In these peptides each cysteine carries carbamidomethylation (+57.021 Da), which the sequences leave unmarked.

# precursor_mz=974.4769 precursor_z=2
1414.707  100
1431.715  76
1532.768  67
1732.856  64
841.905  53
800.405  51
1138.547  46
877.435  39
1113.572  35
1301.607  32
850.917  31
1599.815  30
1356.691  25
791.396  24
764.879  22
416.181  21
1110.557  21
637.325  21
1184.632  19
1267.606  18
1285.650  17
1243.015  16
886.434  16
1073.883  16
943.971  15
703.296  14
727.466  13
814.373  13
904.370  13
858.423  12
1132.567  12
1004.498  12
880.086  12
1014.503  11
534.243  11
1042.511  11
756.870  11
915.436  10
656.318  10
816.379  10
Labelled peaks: 416.181: b4, 534.243: y6, 703.296: b7, 764.879: b14(2+), 791.396: b15-18(2+), 800.405: b15(2+), 816.379: b8, 841.905: b16-18(2+), 850.917: b16(2+), 858.423: y17-17(2+), 877.435: b17-18(2+), 886.434: b17(2+), 1004.498: y10, 1110.557: a11, 1132.567: y11, 1138.547: b11, 1301.607: b12, 1356.691: y13-18, 1414.707: b13, 1431.715: y14, 1532.768: y15, 1732.856: y17
ID: SQAETGEIKGHYLNATAGT, 99%
Modified residues: none; Elemental formula: C82H130N24O31; Calculated monoisotopic mass: 1946.9334 Da; Error: +3.0 ppm; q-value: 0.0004; From protein: Ribulose bisphosphate carboxylase large chain (rbcL, O03042); Taxon: Arabidopsis thaliana; Measured neutral mass: 1946.939 Da; Peptide ends: one end was not made by the enzyme; Order not shown by the fragments: S1-Q2, A3-E4, G6-E7, G10-H11, G18-T19

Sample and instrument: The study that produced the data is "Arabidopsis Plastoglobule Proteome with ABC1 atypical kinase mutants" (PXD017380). The sample originates from Arabidopsis thaliana. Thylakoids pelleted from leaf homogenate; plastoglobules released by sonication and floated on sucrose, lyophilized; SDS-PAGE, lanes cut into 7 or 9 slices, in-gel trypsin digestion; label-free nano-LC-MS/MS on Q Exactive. Sample details: strain: Col-0; time: 2.5 weeks growth; medium: soil, 16 hour photoperiod. Enzyme used for proteolysis: trypsin. The instrument used was Q Exactive.